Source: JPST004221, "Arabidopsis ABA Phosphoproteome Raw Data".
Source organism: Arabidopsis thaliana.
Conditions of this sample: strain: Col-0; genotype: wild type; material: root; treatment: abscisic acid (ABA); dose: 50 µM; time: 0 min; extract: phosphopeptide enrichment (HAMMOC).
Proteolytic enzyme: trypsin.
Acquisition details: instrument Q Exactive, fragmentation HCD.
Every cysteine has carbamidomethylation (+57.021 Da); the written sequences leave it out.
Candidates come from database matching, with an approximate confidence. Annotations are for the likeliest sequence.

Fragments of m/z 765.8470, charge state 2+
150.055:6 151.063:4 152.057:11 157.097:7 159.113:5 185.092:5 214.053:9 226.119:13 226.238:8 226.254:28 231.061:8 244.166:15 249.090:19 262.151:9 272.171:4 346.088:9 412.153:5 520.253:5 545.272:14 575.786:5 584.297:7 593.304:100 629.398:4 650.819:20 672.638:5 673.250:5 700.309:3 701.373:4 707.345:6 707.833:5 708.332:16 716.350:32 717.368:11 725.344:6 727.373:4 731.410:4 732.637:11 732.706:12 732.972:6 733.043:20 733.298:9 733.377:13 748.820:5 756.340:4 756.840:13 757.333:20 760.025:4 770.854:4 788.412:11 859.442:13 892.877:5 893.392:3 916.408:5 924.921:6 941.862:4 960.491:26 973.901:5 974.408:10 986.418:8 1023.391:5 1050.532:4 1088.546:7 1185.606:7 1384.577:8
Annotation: y4 = 545.272; y5 = 701.373; y6 = 788.412; y7 = 859.442; y8 = 960.491; y9 = 1088.546; y10 = 1185.606; y10^2 = 593.304; y11^2 = 650.819; y12^2 = 708.332; b2 = 231.061; b3 = 346.088; b9 = 986.418; b12 = 1384.577; y10-H2O^2 = 584.297; p-H2O^2 = 756.840; p-NH3^2 = 757.333; PQ internal = 226.119
Top candidate: N(+0.98)DDPQTASRPWDK
Confidence: almost certain, 99%
Modified residues: deamidation on N1 | Elemental formula: C64H95N19O25 | Theoretical neutral mass: 1529.6747 Da | Precursor error: +3.1 ppm | Share of listed intensity explained: 45% | Backbone bonds with an ion: 10 of 12 | Measured neutral mass: 1529.679 Da | Residues whose order the peaks leave open: P10-D12